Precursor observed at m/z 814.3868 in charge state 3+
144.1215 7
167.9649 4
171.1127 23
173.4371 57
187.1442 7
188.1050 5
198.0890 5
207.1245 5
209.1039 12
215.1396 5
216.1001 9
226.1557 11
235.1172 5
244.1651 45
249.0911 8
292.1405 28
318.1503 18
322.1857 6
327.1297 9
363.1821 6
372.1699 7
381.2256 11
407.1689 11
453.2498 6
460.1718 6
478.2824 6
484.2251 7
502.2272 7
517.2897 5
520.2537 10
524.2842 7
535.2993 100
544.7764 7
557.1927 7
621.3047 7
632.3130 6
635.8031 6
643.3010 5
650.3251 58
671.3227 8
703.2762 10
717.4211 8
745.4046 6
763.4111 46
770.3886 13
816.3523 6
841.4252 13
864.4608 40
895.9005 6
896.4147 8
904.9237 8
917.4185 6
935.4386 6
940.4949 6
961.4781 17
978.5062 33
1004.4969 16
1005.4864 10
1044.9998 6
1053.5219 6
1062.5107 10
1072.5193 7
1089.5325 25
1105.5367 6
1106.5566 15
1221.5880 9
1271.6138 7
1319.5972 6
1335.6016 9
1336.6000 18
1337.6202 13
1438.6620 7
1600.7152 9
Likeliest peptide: GLM(ox)TTIHAYTN(deam)DQNTLDGPHPK
Assignment confidence: 98%
Calculated monoisotopic mass: 2440.1329 Da
Cleavages seen: 18 of 21
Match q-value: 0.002
Protein: Glyceraldehyde-3-phosphate dehydrogenase (gapA, Q181T9)
Location: 172-193
Taxon: Clostridioides difficile
Observed mass: 2440.139 Da
Annotation:
b2	171.11
int. TI-CO	187.14
int. NT-CO	188.11
int. NT-H2O	198.09
int. PH-CO	207.12
int. HA	209.10
int. TI	215.14
int. NT	216.10
y2-H2O	226.16
int. PH	235.12
y2	244.17
int. M(ox)T	249.09
int. GPH	292.14
b3	318.15
int. IHA	322.19
int. HAY	372.17
y3	381.23
int. DGPH	407.17
int. TTIH	453.25
int. TN(deam)DQ	460.17
y4	478.28
b5-H2O	502.23
b5	520.25
y5	535.30
y10-H2O(2+)	544.78
y6-H2O	632.31
y6	650.33
y7-H2O	745.40
y7	763.41
b7	770.39
b8	841.43
y8	864.46
y16-H2O(2+)	895.90
b16(2+)	896.41
y16(2+)	904.92
b9-CH4SO	940.49
y9-NH3	961.48
y9	978.51
b9	1004.50
y19(2+)	1062.51
y10-NH3	1089.53
b10	1105.54
y10	1106.56
y11	1221.59
y12-NH3	1319.60
b12	1335.60
y12	1336.60
y14	1600.72

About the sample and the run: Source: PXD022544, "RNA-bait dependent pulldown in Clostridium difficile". The material is from Clostridioides difficile 630. Recorded for this sample: strain: 630; material: cell lysate; extract: RNA-bait pull-down eluate (streptavidin beads). Enzyme used for proteolysis: trypsin. Which instrument and fragmentation? Orbitrap Fusion and HCD.